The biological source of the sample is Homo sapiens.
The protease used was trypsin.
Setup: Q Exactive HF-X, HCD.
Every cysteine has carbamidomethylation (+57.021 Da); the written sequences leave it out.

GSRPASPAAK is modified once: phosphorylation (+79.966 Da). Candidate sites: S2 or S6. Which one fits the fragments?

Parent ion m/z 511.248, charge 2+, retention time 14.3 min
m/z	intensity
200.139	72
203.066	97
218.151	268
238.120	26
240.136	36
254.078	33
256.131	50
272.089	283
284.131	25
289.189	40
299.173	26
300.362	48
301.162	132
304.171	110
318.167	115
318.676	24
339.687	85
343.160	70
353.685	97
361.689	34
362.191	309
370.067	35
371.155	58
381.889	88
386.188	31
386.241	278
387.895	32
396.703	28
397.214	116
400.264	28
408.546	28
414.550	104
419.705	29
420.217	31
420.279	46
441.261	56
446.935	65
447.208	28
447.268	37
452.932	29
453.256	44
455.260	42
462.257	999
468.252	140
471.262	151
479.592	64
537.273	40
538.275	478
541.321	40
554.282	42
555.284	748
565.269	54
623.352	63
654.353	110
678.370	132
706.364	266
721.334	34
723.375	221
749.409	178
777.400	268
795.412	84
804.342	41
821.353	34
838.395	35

The signal assigned to b3 at 301.162 and y7 at 721.334 is compatible with S6 and not with S2. The site is S6, that is, GSRPAS(+79.97)PAAK.

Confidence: 99%
Fragment matches:
  200.139 y2-H2O
  218.151 y2
  240.136 int(PAA)
  289.189 y3
  301.162 b3
  318.167 b7-H3PO4²⁺
  353.685 b8-H3PO4²⁺
  386.241 y4
  455.260 y5-H3PO4
  462.257 prec-H3PO4²⁺
  538.275 b6-H3PO4
  623.352 y7-H3PO4
  706.364 b8-H3PO4
  721.334 y7
  777.400 b9-H3PO4
  804.342 b8